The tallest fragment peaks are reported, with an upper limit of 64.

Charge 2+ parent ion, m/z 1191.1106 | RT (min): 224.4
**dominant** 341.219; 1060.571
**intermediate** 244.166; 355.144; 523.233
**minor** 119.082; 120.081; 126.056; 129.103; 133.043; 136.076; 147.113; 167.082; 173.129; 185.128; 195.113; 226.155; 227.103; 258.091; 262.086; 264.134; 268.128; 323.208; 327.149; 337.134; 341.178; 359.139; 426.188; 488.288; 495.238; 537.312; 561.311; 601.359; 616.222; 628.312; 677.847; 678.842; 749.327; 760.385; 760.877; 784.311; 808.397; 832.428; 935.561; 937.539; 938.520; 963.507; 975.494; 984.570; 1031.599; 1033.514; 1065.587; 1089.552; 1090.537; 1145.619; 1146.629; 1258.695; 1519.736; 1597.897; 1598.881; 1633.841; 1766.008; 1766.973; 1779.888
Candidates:
- TC(cam)PPC(cam)PAPELLGGPSVFLFPPK (high)
Modified residues: carbamidomethylation on C2 and carbamidomethylation on C5; Chemical formula: C111H169N25O29S2; Calculated mass: 2380.1959 Da; Matched intensity: 68%; Bonds covered: 11 of 21; Neutral mass: 2380.207 Da; Order taken from the database: T1-C2, P6-A7, P8-L11, P14-L18
Marked peaks: 147.113 (y1) | 244.166 (y2) | 341.219 (y3) | 488.288 (y4) | 1031.599 (y9) | 1145.619 (y11) | 1597.897 (y15) | 1766.008 (y17) | 963.507 (y18 2+) | 1060.571 (y20 2+) | 262.086 (b2) | 359.139 (b3) | 616.222 (b5) | 784.311 (b7) | 129.103 (y1-H2O) | 226.155 (y2-H2O) | 323.208 (y3-H2O) | 195.113 (int. PP) | 227.103 (int. PE) | 258.091 (int. C(cam)P) | 355.144 (int. C(cam)PP) | 523.233 (int. PPC(cam)PA) | 120.081 (Imm-F) | 133.043 (Imm-C(cam)) | 1146.629 (y11 iso1)

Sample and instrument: Organism(s): Homo sapiens. Conditions of this sample: material: formalin-fixed paraffin-embedded tumor tissue; clinical group: diffuse large B-cell lymphoma; mixed: patient tumor and super-SILAC cell line standard; extract: tryptic peptides, strong anion exchange fractionation. Dissociation method: HCD.